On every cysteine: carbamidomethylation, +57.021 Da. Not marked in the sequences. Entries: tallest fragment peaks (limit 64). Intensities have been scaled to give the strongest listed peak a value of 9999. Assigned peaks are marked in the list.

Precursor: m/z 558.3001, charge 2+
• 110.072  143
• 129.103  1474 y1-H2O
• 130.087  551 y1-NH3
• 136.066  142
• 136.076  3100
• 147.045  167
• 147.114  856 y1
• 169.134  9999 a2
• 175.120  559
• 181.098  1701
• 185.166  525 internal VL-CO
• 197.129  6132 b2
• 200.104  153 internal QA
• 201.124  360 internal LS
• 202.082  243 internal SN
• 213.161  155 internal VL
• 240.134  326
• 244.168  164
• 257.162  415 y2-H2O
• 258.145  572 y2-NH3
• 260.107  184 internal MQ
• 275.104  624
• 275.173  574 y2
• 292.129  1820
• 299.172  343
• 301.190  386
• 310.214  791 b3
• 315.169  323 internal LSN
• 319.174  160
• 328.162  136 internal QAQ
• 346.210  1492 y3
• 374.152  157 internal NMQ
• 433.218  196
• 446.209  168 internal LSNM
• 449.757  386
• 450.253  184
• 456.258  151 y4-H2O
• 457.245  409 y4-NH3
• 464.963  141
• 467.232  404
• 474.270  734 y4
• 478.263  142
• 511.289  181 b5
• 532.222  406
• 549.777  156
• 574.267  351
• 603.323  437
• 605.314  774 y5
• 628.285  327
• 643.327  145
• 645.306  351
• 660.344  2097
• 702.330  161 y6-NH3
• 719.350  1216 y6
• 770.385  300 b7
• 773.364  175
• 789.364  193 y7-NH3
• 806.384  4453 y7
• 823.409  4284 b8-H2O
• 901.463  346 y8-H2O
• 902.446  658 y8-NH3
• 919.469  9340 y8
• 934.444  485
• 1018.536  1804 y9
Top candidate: PVLSNMQAQK
Match confidence: 99%
Chemical formula: C47H82N14O15S
Theoretical neutral mass: 1114.5805 Da
Matched intensity: 76%
Measured neutral mass: 1114.586 Da
Order not shown by the fragments: none

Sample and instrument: The sample was taken from Homo sapiens. The technique used to fragment the peptides was HCD.